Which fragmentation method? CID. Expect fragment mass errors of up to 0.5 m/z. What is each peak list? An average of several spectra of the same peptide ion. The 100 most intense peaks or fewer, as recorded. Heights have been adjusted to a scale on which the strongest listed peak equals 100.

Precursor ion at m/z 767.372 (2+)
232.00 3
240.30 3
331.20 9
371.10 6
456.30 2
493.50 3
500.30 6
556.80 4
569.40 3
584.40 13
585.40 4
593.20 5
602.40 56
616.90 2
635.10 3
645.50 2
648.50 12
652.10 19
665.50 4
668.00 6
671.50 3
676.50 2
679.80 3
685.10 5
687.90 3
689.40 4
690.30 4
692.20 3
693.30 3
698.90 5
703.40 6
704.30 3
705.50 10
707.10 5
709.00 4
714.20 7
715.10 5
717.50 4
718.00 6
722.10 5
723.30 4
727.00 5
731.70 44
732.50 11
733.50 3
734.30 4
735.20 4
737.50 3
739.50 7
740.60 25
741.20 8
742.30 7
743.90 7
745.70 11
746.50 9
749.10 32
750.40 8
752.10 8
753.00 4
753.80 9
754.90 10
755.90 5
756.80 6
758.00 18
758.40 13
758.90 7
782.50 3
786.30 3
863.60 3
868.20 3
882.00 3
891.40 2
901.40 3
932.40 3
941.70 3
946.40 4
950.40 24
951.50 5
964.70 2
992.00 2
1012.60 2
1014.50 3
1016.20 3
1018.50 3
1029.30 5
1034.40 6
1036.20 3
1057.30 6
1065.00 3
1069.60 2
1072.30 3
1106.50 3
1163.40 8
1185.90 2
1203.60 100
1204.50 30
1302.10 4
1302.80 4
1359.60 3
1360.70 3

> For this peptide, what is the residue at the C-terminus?
The residue is arginine (R).

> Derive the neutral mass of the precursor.
It is 1532.729 Da, since (m/z − 1.00728) × 2 gives that value.

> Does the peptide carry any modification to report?
Yes. Mods: carbamidomethylation on C2.

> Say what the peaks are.
371.10 [y3 +PVR] | 500.30 [y4 +E] | 950.40 [y8] | 1106.50 [y10 +GV] | 1203.60 [y11 +P] | 602.40 [y11 2+] | 1302.80 [y12 +V] | 652.10 [y12 2+] | 731.70 [y13 2+ +C[Carbamidomethyl]] | 232.00 [b2 +AC[Carbamidomethyl]] | 331.20 [b3 +V] | 584.40 [b6 +PGV] | 786.30 [b8 +SD] | 1034.40 [b10 +TF] | 1163.40 [b11 +E] | 1359.60 [b13 +PV] | 932.40 [y8-H2O] | 758.40 [precursor-H2O 2+] | 585.40 [b6 iso1] | 951.50 [y8 iso1] | 1204.50 [y11 iso1] | 1360.70 [b13 iso1]

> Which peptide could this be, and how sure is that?
AC[Carbamidomethyl]VPGVSDTFEPVR, very high

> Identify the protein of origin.
Spindle pole body component alp14 (alp14, O94534), residues 449 to 462.

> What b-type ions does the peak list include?
b2, b3, b6, b8, b10, b11 and b13.

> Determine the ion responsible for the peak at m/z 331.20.
The peak at m/z 331.20 comes from b3, that is, the first 3 residues (ACV), charge 1+.